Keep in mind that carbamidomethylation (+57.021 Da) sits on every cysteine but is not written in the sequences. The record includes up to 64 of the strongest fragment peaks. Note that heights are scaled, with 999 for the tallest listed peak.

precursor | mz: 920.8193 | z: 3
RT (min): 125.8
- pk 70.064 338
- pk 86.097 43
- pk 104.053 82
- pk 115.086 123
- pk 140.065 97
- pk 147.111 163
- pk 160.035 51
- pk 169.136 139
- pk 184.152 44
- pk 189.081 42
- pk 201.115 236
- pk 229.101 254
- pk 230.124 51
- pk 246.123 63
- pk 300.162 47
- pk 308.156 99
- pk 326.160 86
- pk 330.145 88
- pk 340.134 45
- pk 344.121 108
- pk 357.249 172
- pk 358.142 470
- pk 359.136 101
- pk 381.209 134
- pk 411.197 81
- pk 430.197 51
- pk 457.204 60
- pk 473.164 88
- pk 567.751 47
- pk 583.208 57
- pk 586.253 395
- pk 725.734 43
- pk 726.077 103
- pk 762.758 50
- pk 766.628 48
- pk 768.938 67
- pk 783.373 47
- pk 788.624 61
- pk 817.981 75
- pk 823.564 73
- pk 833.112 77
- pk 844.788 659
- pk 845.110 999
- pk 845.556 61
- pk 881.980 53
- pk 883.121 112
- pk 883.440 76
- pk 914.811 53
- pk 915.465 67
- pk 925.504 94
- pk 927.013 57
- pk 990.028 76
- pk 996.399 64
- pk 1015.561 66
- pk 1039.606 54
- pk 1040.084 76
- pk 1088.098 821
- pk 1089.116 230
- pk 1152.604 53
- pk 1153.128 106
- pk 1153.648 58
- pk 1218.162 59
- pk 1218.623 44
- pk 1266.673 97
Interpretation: IDPMEPVESQVDDALDALRPVLPIK
Est. probability: 90%
PTMs: none; Chemical formula: C122H202N30O40S; Share of listed intensity explained: 37%; Cleavages seen: 9 of 24; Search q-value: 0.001; Protein match: RNA-associated protein (HFX_1422, I3R4H2); Order taken from the database: P6-V7, E8-Q10, V11-L22, P23-I24
Explained peaks:
| m/z | ion |
|---|---|
| 70.06 | imm P |
| 86.10 | imm L/I |
| 104.05 | imm M |
| 147.11 | y1 |
| 308.16 | b3-H2O |
| 357.25 | y3 |
| 358.14 | internal-PME |
| 457.20 | b4 |
| 586.25 | b5 |
| 817.98 | y15^2+ |
| 883.12 | y24^3+ |
| 914.81 | parent-H2O^3+ |
| 990.03 | y18^2+ |
| 1088.10 | y20^2+ |
| 1152.60 | y21^2+ |
| 1218.16 | y22^2+ |
| 1266.67 | y23^2+ |

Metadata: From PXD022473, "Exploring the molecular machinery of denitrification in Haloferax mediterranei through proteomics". Sample organism: Haloferax mediterranei ATCC 33500. The sample: strain: R-4 (ATCC 33500); material: membrane fraction (detergent micelles); genotype: wild type; treatment: anaerobic with 50 mM nitrate (denitrifying); time: 6 days anaerobic incubation; medium: 20% salt water with 0.5% yeast extract; extract: Triton X-100 solubilised membrane proteins; method: reversed-phase peptide LC, positive ESI QTOF, Auto MS/MS. Protease for the digest: trypsin. How were the ions fragmented? By CID.